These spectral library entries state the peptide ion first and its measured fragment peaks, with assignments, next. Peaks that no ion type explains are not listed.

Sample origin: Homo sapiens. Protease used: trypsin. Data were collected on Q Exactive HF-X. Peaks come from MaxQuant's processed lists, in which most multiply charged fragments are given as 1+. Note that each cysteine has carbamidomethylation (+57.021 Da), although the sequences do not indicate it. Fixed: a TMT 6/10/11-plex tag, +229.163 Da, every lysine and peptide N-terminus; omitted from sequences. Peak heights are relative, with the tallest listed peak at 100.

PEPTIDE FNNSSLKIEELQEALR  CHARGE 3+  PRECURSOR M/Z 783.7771
101.071 5 imm. Q
102.055 4 imm. E
112.087 4 imm. R-NH3
120.081 12 imm. F
158.092 7 y1-NH3
175.119 43 y1
230.170 92 whole tag
349.243 8 a1
359.240 11 y3
377.239 17 b1
858.469 4 y7
1100.596 8 y9
1249.731 20 b7
1362.814 5 b8
1457.848 6 y10
1491.857 9 b9
1620.901 17 b10
1733.990 8 b11
1862.051 5 b12
1973.075 10 y15
1991.088 10 b13
2349.319 100 parent
Confidence: almost certain, 99%

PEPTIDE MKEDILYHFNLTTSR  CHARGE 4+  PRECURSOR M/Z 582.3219
110.071 90 imm. H
112.087 3 imm. R-NH3
120.081 38 imm. F
136.076 30 imm. Y
158.092 7 y1-NH3
175.119 26 y1
230.170 52 whole tag
245.125 5 y2-NH3
262.119 6 internal-FN
464.247 5 y4
577.330 6 y5
602.335 2 internal-KED
691.373 12 y6
838.442 10 y7
962.539 100 b4
1075.624 34 b5
1160.713 9 a6
1188.707 43 b6
1323.776 6 a7
1351.771 9 b7
Confidence: almost certain, 99%